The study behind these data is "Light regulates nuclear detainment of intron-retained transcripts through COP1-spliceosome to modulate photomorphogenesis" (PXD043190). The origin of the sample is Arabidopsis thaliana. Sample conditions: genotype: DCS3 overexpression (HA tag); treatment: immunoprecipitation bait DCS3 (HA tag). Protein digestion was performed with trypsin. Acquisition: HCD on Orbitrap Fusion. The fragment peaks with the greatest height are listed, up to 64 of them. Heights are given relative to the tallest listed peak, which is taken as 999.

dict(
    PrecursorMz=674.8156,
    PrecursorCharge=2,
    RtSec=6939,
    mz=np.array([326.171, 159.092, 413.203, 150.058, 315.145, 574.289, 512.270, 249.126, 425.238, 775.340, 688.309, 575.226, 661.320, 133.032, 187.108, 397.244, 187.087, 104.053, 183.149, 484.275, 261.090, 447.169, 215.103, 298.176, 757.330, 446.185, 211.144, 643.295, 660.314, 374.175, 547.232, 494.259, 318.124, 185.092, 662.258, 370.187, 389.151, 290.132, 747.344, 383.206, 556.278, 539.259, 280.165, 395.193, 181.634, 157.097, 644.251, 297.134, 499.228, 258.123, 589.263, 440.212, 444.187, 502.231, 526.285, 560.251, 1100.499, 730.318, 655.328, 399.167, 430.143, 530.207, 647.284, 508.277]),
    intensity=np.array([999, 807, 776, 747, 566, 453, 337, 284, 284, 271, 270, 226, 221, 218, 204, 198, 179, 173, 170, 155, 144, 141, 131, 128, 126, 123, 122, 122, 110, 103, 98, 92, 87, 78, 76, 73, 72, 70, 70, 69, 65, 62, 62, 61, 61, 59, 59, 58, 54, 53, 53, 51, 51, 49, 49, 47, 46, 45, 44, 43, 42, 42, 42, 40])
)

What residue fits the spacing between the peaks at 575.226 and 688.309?
The residue matching the gap of 113.083 is leucine or isoleucine (L/I), residue mass 113.084.

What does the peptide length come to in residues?
The peptide has 12 residues.

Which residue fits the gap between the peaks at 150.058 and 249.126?
The gap equals 99.068 and corresponds to valine (V), which has a residue mass of 99.068.

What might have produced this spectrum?
GAWMELSPLDVM 0.99

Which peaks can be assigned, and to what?
* 104.053 = immonium M
* 150.058 = y1
* 157.097 = int SP-CO
* 159.092 = immonium W
* 183.149 = int PL-CO
* 185.092 = int SP
* 187.108 = int DV-CO
* 211.144 = int PL
* 215.103 = int DV
* 249.126 = y2
* 258.123 = int AW
* 261.090 = int ME
* 280.165 = int LSP-H2O
* 290.132 = int WM-CO
* 297.134 = b3-H2O
* 298.176 = int LSP
* 315.145 = b3
* 318.124 = int WM
* 326.171 = int PLD
* 374.175 = int MEL
* 413.203 = int SPLD
* 425.238 = int PLDV
* 446.185 = b4
* 447.169 = int WME
* 547.232 = a5
* 556.278 = y5-H2O
* 560.251 = int WMEL
* 574.289 = y5
* 575.226 = b5
* 660.314 = a6
* 661.320 = y6
* 688.309 = b6
* 747.344 = a7
* 757.330 = b7-H2O
* 775.340 = b7
* 1100.499 = b10